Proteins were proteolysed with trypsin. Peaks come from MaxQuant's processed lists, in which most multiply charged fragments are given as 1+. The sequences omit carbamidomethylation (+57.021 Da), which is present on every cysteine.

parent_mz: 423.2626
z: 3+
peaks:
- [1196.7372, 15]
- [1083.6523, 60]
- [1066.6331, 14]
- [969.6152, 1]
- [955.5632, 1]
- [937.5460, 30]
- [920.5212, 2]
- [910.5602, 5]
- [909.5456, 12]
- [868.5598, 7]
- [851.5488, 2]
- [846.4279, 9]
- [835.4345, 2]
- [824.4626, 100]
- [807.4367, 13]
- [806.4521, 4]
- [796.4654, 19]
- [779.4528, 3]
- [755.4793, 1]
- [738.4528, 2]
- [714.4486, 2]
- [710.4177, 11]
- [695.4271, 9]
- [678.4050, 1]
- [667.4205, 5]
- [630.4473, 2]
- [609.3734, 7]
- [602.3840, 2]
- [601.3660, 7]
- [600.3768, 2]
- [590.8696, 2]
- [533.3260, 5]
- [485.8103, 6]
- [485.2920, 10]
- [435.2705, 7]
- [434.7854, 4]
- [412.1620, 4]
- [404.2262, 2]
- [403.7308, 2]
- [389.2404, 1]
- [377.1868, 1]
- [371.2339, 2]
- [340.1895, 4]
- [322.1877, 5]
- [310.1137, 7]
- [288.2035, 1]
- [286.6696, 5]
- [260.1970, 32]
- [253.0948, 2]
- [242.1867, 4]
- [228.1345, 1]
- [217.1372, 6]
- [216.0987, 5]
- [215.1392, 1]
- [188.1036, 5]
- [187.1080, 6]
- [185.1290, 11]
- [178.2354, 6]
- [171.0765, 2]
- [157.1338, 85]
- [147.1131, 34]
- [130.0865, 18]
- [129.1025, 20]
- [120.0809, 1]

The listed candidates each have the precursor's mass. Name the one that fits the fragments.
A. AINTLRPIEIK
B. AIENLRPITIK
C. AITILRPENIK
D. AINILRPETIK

A, i.e. AINTLRPIEIK. The matched b and y ions number 10 for A, 5 for B, 6 for C and 6 for D.

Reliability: 99%
What each peak is: y1-H2O 129.1025; y1-NH3 130.0865; y1 147.1131; a2 157.1338; b2 185.1290; int(NT-CO) 188.1036; int(TL) 215.1392; int(NT) 216.0987; int(IN) 228.1345; y2-H2O 242.1867; y2 260.1970; int(PIE) 340.1895; y3-H2O 371.2339; y3 389.2404; y7^2 434.7854; y9-H2O^2 533.3260; y6-NH3 738.4528; y6 755.4793; y7 868.5598; y8 969.6152; y9-NH3 1066.6331; y9 1083.6523; y10 1196.7372